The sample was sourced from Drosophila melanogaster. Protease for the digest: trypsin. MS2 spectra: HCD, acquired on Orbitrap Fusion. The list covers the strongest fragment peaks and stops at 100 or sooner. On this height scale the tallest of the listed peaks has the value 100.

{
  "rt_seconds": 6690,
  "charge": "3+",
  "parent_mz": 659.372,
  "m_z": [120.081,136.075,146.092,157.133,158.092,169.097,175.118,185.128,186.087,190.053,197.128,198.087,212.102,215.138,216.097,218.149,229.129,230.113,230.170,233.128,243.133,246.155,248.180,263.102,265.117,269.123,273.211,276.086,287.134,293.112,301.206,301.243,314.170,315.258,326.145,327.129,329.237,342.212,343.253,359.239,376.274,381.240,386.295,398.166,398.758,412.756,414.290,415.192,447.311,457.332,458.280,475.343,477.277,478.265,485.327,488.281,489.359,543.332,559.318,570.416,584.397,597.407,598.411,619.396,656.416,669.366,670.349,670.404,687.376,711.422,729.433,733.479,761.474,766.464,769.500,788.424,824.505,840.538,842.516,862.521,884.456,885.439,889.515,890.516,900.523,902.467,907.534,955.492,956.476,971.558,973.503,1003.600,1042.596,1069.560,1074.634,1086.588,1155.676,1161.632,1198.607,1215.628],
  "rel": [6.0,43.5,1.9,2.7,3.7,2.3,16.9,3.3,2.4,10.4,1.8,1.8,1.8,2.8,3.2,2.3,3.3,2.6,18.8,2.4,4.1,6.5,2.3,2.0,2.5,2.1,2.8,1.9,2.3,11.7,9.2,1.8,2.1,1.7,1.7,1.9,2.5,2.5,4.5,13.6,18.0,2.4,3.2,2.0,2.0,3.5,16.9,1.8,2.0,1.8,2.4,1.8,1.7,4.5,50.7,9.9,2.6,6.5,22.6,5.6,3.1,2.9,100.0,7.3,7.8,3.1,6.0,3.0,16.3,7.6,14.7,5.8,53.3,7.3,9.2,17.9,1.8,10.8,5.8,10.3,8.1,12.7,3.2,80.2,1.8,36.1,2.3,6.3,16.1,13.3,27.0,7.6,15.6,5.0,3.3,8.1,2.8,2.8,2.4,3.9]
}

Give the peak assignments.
{"136.075": "immonium Y", "157.133": "int. IA-28", "158.092": "y1-17", "175.118": "y1", "185.128": "int. IA", "186.087": "int. AN", "198.087": "int. NT-18", "212.102": "int. TQ-18", "215.138": "int. EL-28", "216.097": "int. NT", "229.129": "y2-17", "230.113": "int. TQ", "230.170": "intact tag", "243.133": "int. EL", "246.155": "y2", "265.117": "int. YE-28", "269.123": "int. ANT-18", "273.211": "a1", "287.134": "int. ANT", "293.112": "int. YE", "301.206": "b1", "314.170": "int. ELA", "342.212": "y3-17", "359.239": "y3", "386.295": "a2", "414.290": "b2", "415.192": "int. ANTQ", "457.332": "a3", "485.327": "b3", "488.281": "y4", "559.318": "y5", "570.416": "a4", "598.411": "b4", "669.366": "y6-18", "670.349": "y6-17", "687.376": "y6", "733.479": "a5", "761.474": "b5", "788.424": "y7", "862.521": "a6", "884.456": "y8-18", "885.439": "y8-17", "890.516": "b6", "902.467": "y8", "955.492": "y9-18", "956.476": "y9-17", "973.503": "y9", "1003.600": "b7", "1069.560": "y10-17", "1074.634": "b8", "1086.588": "y10", "1198.607": "y11-17", "1215.628": "y11"}

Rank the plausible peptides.
(+229.16)-AIALYELANTQAELAR, high, 99%

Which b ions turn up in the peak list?
b1, b2, b3, b4, b5, b6, b7 and b8.

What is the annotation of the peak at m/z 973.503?
The identity of the m/z 973.503 peak is y9: the last 9 residues (ANTQAELAR), charge 1+.

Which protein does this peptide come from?
SET and MYND domain containing, arthropod-specific, member 6 (SmydA-6, A1ZAP0), residues 412 to 427.

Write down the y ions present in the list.
y1, y2, y3, y4, y5, y6, y7, y8, y9, y10 and y11.